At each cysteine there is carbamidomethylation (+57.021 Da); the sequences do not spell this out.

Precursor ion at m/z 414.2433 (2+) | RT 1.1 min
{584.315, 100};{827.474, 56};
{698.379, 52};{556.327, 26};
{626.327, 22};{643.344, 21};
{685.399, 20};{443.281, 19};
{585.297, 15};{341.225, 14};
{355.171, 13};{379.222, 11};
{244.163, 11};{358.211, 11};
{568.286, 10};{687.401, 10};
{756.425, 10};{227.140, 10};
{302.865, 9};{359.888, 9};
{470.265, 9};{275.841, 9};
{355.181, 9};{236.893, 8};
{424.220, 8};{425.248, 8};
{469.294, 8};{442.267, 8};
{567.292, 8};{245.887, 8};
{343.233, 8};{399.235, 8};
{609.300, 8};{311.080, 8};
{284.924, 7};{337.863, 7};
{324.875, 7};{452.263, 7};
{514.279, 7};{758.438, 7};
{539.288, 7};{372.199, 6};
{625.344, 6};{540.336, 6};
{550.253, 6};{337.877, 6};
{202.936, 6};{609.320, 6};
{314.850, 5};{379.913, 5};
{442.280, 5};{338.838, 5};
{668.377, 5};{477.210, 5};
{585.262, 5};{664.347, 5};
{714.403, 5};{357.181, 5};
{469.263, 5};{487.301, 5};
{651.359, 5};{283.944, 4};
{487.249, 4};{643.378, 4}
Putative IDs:
1. AIRENPK 90%
Mods: none
Formula: C35H62N12O11
Calculated monoisotopic mass: 826.4661 Da
Error: +7.2 ppm
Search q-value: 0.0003
Source protein: Serine--tRNA ligase (serS, B8GX53)
Residues: 6-12
Taxon: Caulobacter vibrioides
Measured neutral mass: 826.472 Da
Assignments: 584.315 b5; 626.327 y5-NH3; 643.344 y5; 341.225 b3; 244.163 y2; 358.211 y3; 756.425 y6; 227.140 y2-NH3; 470.265 b4; 567.292 b5-NH3; 452.263 b4-H2O; 625.344 y5-H2O; 664.347 b6-NH3; 487.249 y4

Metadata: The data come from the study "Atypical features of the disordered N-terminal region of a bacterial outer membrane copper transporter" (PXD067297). Sample organism: Caulobacter vibrioides NA1000. Conditions of this sample: strain: NA1000; medium: PYE. Proteolysis: trypsin. Mass spectrometer used: timsTOF Pro.